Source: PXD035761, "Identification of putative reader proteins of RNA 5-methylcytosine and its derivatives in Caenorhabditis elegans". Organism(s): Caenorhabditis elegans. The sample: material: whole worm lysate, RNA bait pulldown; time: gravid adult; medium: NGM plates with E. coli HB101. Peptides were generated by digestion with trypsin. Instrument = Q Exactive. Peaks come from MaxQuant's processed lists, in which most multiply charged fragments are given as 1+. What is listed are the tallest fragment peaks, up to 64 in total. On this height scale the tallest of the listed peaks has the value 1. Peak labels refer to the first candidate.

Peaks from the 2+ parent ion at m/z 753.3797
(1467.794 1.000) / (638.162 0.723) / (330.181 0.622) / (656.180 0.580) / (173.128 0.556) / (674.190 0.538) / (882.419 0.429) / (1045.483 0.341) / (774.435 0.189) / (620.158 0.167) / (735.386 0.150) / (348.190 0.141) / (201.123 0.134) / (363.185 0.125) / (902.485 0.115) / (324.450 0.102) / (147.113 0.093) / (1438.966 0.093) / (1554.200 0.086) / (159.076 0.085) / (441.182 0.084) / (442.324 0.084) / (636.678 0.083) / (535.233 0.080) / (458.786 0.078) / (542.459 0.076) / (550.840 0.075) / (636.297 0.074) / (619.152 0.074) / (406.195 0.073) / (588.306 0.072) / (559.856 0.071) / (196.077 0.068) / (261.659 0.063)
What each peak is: y1+ (147.113), a2+ (173.128), b2+ (201.123), b3-H2O+ (330.181), b3+ (348.190), y3+ (363.185), y5+ (535.233), y8+ (882.419), y9+ (1045.483)
Leading candidate: LSFLYFVTGN[Deamidated]TDK 98%
Mods: deamidation on N10; Chemical formula: C71H104N14O22; Monoisotopic mass: 1504.7450 Da; Error: -0.1 ppm; Share of listed intensity explained: 34%; Bonds covered: 7 of 12; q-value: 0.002; Species: Caenorhabditis elegans; Neutral mass: 1504.745 Da; Order not fixed by the main ion series: L1-S2, F6-T8, G9-N10, T11-D12